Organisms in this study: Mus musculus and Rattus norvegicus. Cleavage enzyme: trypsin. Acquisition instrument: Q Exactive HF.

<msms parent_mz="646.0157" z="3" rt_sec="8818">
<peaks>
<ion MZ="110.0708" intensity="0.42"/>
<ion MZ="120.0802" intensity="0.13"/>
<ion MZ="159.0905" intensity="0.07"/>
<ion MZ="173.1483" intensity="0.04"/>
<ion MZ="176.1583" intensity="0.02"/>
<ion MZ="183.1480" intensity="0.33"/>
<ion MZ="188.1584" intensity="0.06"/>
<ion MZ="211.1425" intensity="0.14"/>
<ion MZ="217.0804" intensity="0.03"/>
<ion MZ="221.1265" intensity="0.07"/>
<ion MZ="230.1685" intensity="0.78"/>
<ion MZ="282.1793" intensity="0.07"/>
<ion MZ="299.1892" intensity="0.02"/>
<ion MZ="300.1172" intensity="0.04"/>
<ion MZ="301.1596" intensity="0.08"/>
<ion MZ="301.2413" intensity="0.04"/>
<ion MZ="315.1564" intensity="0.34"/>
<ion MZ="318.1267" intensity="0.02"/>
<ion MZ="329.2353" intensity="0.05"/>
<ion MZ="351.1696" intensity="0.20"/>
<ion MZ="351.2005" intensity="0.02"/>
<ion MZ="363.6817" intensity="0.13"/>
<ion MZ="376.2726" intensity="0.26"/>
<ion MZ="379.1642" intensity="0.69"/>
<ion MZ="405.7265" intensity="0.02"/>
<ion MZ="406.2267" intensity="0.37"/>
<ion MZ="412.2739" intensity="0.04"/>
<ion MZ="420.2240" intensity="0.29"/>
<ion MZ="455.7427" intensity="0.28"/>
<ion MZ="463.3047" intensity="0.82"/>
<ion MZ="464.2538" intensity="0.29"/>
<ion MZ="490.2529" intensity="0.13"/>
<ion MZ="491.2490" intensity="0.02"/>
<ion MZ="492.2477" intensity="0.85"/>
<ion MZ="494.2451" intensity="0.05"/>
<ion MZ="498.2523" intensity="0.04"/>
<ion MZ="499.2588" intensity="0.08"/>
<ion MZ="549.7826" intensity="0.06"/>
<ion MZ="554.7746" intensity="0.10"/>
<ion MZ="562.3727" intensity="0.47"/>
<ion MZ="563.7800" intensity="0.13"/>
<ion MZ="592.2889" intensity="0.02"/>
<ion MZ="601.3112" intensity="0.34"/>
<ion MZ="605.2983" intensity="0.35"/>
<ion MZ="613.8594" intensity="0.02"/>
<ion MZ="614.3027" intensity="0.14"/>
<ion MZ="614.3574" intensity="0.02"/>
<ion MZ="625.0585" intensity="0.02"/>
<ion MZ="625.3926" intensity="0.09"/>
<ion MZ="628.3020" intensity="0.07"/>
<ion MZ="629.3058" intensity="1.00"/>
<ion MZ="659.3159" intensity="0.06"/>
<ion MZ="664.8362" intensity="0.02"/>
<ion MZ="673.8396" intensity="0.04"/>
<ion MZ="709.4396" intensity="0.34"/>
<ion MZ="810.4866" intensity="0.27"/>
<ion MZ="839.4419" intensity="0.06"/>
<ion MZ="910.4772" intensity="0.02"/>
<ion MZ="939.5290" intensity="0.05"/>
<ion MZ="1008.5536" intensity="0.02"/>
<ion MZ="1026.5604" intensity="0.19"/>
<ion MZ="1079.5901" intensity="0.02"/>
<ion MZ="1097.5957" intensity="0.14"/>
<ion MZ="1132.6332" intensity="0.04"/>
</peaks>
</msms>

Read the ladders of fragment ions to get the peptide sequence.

The neutral mass calculated from the precursor m/z 646.0157 and charge 3+ is 1935.025 Da.

y fragments, read from the C-terminus, starting with one water and one proton (19.018):
y1 376.2726: +357.2548 = K(+229.16)
y2 463.3047: +87.0321 = S
y3 562.3727: +99.0680 = V
y4 709.4396: +147.0669 = F
y5 810.4866: +101.0470 = T
y6 939.5290: +129.0424 = E
y7 1026.5604: +87.0314 = S
y8 1097.5957: +71.0353 = A
Gap between the last y ion and the whole peptide (MH+): 838.44 = an unresolved gap

Series: b; read from: N-terminus; start: a proton (1.007):
b1 379.1642: +378.1569 = C(+45.99) with the terminal +229.16
b2 492.2477: +113.0835 = L/I
b3 629.3058: +137.0581 = H
b5 839.4419: +210.1361 = a gap consistent with L/I + P
b6 910.4772: +71.0353 = A

Combined: [+229.1629]-C[+45.9877]LH[210.1361 Da]ASETFVSK[+229.1629]. These steps give only the mass of each gap. I and L are not distinguished.

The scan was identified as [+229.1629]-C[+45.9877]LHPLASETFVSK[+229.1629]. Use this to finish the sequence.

210.1361: PL, 210.137 by calculation
Calculated mass 1935.036 Da; observed 1935.025 Da.

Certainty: 99%
Fragment assignments: 110.07 (imm(H)); 120.08 (imm(F)); 183.15 (int. PL-28); 211.14 (int. PL); 217.08 (int. SE); 230.17 (whole tag); 282.18 (int. PLA); 300.12 (int. SET-18); 315.16 (b3^2); 318.13 (int. SET); 351.17 (a1); 363.68 (b4^2); 376.27 (y1); 379.16 (b1); 420.22 (b5^2); 455.74 (b6^2); 463.30 (y2); 464.25 (a2); 490.25 (b7-18^2); 492.25 (b2); 498.25 (int. PLASE); 499.26 (b7^2); 554.77 (b8-18^2); 562.37 (y3); 563.78 (b8^2); 601.31 (a3); 605.30 (b9-18^2); 614.30 (b9^2); 629.31 (b3); 709.44 (y4); 810.49 (y5); 839.44 (b5); 910.48 (b6); 939.53 (y6); 1008.55 (y7-18); 1026.56 (y7); 1079.59 (y8-18); 1097.60 (y8)